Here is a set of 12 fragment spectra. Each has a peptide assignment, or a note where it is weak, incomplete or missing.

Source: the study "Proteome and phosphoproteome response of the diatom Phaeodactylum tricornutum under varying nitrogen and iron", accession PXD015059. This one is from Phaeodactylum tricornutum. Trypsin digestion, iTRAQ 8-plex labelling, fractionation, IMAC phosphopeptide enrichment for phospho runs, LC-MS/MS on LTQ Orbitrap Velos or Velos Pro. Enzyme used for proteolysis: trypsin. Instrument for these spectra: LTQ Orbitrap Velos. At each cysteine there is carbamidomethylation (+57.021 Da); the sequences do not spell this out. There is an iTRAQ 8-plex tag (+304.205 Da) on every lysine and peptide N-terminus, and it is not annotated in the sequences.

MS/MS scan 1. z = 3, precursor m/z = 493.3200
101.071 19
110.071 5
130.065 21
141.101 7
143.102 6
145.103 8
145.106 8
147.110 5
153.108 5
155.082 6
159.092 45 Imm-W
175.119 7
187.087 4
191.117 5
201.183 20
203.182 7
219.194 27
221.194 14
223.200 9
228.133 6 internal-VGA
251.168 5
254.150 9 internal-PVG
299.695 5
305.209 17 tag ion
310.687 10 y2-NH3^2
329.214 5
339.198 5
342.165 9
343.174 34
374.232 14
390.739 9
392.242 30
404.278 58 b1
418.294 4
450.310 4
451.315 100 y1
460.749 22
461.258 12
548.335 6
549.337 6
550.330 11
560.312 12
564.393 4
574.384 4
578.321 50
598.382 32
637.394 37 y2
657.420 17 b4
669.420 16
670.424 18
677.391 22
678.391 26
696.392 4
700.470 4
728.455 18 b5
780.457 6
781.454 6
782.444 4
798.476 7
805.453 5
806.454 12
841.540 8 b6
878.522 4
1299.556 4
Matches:
- VPVGAIWK: 80%

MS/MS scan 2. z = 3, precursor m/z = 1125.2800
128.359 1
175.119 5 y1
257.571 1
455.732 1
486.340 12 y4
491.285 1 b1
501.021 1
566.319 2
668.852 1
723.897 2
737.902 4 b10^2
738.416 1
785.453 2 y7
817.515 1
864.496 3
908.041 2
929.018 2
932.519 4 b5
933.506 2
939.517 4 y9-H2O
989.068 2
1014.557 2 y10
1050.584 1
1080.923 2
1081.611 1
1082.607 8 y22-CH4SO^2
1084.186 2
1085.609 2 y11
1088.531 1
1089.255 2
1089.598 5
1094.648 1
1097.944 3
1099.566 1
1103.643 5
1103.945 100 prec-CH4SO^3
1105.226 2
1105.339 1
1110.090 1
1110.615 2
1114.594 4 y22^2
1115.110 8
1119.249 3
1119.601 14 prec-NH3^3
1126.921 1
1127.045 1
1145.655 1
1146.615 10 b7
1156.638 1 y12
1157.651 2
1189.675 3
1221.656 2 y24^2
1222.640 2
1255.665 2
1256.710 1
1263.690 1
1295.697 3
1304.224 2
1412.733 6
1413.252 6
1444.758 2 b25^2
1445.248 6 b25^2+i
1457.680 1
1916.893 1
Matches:
- WGRLDVDTARPLLSM(+15.99)SVAAGATPSDLVVR: 90%
Mods: oxidation on M15 | Matched intensity: 65% | Stretches of unproven order: G2-D5, V6-D7, T8-R10, P11-V17, G20-T22, P23-D25, L26-V28

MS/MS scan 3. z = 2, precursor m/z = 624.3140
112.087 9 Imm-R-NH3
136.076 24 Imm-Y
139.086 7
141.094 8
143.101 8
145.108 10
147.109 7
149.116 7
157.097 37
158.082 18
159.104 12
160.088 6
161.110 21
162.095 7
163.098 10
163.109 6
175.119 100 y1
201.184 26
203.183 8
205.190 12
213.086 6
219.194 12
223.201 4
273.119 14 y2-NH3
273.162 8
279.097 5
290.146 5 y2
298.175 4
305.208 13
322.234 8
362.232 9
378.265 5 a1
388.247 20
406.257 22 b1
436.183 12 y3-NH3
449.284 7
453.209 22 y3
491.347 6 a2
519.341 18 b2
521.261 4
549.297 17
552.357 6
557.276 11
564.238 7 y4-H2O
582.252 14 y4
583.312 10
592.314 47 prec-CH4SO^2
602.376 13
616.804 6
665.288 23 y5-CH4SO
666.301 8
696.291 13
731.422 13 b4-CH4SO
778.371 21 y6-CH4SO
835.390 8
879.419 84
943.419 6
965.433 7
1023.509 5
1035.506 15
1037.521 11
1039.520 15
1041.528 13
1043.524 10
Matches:
- TLM(+15.99)EYDR: 90%
Mods: oxidation on M3 | Matched intensity: 39% | Stretches of unproven order: none

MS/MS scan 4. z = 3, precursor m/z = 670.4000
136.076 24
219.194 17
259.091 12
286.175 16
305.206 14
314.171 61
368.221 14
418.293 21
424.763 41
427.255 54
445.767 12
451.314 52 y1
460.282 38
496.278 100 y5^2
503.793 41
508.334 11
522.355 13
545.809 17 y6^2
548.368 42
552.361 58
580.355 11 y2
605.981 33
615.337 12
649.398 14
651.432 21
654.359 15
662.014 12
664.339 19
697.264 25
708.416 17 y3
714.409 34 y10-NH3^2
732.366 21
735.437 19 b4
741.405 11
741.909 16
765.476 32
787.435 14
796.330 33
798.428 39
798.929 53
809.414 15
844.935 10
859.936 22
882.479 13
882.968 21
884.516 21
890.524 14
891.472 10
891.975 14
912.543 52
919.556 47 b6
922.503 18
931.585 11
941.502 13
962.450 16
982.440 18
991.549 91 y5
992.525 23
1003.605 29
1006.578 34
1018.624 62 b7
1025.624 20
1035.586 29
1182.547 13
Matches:
- M(+15.99)IAVLAVPWQEK: 70%

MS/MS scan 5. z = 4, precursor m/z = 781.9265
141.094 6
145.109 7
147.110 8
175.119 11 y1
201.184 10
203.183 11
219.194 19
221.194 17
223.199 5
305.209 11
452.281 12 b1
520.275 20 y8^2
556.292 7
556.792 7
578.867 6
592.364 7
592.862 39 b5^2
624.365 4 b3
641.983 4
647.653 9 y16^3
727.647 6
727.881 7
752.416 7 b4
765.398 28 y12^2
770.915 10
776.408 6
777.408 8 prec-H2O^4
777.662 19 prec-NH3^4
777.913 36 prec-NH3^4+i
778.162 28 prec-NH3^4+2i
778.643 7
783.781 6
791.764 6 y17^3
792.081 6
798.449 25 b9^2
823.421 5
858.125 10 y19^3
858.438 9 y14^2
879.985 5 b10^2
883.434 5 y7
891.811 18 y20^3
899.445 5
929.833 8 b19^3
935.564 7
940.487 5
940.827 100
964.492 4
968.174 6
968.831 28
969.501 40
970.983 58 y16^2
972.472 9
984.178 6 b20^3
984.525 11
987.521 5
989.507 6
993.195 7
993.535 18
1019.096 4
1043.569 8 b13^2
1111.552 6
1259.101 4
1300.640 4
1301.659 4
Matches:
- FTAQKPQADYVIDRFNNGLYR: 95%
Mods: only the fixed ones | Matched intensity: 46% | Stretches of unproven order: P6-Q7, A8-D9, V11-D13, F15-L19

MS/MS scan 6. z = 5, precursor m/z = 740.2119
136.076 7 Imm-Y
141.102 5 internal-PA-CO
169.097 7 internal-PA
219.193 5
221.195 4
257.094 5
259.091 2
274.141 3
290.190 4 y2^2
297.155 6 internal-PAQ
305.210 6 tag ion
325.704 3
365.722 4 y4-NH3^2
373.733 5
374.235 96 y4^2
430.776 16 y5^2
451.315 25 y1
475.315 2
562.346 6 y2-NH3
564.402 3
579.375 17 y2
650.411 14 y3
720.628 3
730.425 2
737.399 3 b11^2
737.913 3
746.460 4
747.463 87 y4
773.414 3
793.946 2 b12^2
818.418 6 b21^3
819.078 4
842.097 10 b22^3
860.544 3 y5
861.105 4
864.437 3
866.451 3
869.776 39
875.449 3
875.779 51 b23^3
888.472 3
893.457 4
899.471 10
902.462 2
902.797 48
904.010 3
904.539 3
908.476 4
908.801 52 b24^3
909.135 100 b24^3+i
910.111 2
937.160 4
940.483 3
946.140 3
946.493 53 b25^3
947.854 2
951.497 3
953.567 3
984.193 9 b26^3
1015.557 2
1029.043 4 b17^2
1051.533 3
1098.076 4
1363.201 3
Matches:
- GTILNYAIGEHLENAGVHSGDATVILPAQK: 90%
Mods: only the fixed ones | Matched intensity: 74% | Stretches of unproven order: G1-H11, E13-V17, H18-D21

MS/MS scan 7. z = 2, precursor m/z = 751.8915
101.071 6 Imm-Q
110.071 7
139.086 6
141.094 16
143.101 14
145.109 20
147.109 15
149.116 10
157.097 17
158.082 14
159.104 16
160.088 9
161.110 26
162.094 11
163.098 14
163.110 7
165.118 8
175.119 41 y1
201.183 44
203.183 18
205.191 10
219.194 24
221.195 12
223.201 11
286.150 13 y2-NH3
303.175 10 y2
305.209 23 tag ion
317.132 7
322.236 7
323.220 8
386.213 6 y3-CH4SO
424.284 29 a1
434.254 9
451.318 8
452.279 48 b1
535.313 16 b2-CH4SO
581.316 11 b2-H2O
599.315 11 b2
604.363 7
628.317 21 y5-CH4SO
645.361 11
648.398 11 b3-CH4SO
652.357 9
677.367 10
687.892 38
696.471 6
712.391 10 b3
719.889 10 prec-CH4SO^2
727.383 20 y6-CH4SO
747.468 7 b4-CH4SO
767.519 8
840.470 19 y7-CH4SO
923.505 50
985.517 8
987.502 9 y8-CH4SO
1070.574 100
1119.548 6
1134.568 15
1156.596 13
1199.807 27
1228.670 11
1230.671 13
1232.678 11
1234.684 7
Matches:
- FM(+15.99)LVNQM(+15.99)QR: 60%

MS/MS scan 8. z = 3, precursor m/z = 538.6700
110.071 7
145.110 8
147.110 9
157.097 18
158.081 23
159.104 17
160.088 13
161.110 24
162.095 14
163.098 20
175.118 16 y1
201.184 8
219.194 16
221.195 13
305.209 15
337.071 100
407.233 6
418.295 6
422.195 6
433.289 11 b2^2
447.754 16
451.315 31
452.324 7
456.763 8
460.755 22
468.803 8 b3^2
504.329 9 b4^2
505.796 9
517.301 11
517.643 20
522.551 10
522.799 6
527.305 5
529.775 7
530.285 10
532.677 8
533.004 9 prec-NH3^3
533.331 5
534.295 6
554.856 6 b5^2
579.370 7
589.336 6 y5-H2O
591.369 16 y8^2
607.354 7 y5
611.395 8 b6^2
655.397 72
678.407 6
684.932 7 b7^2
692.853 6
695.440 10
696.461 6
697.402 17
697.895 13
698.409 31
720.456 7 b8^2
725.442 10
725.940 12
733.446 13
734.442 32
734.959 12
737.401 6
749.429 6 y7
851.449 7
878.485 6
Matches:
- QKAATLFAR: 90%
Mods: only the fixed ones | Matched intensity: 13% | Stretches of unproven order: none

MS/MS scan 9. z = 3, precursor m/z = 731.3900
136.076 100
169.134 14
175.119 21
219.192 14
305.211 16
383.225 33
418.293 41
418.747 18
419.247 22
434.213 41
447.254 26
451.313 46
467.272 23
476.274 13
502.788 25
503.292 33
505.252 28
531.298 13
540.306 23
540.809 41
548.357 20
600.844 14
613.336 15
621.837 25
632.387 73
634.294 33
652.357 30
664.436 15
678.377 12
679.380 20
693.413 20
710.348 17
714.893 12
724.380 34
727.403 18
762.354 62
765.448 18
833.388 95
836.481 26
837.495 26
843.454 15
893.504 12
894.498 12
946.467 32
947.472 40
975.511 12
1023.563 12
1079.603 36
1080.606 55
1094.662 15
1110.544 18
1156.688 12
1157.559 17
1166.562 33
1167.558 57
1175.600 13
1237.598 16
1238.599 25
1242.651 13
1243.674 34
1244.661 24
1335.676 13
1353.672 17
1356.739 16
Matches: no reliable match

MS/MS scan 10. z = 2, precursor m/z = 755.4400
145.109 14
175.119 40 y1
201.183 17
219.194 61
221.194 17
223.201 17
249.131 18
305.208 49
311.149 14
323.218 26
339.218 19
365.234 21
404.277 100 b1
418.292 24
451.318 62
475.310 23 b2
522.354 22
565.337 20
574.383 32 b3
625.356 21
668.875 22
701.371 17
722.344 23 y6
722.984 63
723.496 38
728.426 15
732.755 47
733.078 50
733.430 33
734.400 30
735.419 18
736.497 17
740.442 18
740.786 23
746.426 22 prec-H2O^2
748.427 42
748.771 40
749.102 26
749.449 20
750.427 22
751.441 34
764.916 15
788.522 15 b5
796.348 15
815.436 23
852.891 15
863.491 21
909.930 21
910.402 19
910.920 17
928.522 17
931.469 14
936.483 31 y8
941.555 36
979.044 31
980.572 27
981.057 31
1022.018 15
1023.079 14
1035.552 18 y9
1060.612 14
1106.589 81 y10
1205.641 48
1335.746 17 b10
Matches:
- VAVTIPSFTDR: 35%

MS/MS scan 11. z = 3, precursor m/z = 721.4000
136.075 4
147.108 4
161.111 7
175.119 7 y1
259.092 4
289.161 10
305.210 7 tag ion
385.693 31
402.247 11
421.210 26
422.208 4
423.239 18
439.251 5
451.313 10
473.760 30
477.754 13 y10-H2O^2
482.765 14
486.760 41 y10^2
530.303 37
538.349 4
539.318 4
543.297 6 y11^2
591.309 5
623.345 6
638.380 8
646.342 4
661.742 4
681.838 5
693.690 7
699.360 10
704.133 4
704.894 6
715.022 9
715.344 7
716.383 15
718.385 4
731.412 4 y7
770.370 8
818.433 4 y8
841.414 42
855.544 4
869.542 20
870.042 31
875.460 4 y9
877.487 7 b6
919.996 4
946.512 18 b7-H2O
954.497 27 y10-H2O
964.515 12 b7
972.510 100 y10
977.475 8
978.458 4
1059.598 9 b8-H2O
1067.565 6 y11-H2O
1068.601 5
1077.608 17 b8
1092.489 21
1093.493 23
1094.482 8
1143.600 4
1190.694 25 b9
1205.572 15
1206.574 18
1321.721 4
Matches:
- EASTALSLLPGSSSAPITR: 90%
Mods: only the fixed ones | Matched intensity: 36% | Stretches of unproven order: E1-L6, S13-T18

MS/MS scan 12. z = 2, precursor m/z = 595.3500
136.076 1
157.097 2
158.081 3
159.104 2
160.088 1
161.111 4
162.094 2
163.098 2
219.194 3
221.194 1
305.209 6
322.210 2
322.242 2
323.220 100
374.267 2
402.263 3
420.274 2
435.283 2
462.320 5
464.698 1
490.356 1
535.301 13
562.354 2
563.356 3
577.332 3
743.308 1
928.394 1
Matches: unassigned